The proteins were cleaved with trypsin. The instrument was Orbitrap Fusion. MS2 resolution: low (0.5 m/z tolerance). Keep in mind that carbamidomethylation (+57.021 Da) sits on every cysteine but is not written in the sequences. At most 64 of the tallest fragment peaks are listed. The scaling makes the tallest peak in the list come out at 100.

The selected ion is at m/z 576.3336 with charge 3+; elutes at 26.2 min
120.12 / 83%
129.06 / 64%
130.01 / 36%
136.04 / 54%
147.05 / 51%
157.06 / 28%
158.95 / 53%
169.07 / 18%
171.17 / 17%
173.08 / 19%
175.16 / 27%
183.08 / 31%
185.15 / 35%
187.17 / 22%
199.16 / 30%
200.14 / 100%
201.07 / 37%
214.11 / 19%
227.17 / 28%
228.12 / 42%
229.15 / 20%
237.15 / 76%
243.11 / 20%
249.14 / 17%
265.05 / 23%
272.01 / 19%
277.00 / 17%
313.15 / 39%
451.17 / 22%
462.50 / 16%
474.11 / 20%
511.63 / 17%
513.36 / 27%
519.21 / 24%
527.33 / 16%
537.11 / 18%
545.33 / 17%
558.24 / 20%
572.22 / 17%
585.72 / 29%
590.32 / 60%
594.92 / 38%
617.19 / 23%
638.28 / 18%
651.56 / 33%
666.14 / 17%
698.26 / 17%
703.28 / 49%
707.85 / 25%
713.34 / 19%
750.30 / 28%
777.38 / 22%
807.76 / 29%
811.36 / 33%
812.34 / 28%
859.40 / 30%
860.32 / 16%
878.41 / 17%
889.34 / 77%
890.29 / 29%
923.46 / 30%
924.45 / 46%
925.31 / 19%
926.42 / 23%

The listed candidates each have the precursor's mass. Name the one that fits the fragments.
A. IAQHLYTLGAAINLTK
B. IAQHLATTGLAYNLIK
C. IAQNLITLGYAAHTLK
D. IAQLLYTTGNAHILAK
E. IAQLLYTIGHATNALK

The answer is E. Matched b and y ions: 6 for A, 6 for B, 7 for C, 10 for D and 12 for E.

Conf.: very strong
Fragment assignments:
147.05  y1
617.19  y6
811.36  y8
924.45  y9
513.36  y10(2+)
594.92  y11(2+)
651.56  y12(2+)
707.85  y13(2+)
185.15  b2
313.15  b3
129.06  y1-H2O
243.11  y2-NH3
136.04  immonium Y
925.31  y9 13C